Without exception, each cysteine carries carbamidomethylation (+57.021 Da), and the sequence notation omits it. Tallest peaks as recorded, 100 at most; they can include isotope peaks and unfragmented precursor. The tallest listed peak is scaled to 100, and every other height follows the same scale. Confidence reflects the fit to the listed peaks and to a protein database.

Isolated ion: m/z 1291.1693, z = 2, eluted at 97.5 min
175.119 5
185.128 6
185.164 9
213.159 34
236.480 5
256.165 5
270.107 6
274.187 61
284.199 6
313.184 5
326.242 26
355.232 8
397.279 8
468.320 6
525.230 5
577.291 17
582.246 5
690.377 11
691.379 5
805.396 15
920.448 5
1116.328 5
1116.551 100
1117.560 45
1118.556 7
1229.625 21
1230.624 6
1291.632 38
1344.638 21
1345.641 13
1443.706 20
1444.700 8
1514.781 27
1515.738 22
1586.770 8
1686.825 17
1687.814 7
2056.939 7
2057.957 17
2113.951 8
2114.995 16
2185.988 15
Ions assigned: {"175.119": "y1 +R", "274.187": "y2 +V", "577.291": "y5 +STD", "690.377": "y6 +I", "805.396": "y7 +D", "920.448": "y8 +D", "1116.551": "y10 +PV", "1229.625": "y11 +I", "1344.638": "y12 +D", "1443.706": "y13 +V", "1514.781": "y14 +A", "1686.825": "y16 +TA", "213.159": "b2 +LV", "326.242": "b3 +L", "397.279": "b4 +A", "468.320": "b5 +A", "185.164": "a2", "185.128": "internal LA", "256.165": "internal LAA", "270.107": "internal GPD", "313.184": "internal LAAG", "355.232": "internal VLAA", "691.379": "y6 iso1", "1117.560": "y10 iso1", "1118.556": "y10 iso2", "1230.624": "y11 iso1", "1345.641": "y12 iso1", "1444.700": "y13 iso1"}
Sequence: LVLAAGPDGTTAAVDIPVDDISTDVR
P(correct): 99%
Runners-up: none in contention
Mods: none
Precursor mass error: -1.6 ppm
Backbone bonds with an ion: 16 of 25
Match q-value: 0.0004
Residues whose order the peaks leave open: L1-V2, G6-T10, T11-A12, P17-V18, S22-D24

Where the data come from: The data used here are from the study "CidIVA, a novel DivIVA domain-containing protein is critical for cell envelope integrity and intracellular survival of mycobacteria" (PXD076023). Sample details: organism: Mycobacterium smegmatis; material: cell lysate immunoprecipitate; treatment: anti-FLAG pull-down; time: 12 h growth. Digested with trypsin. Measured on orbitrap (HCD).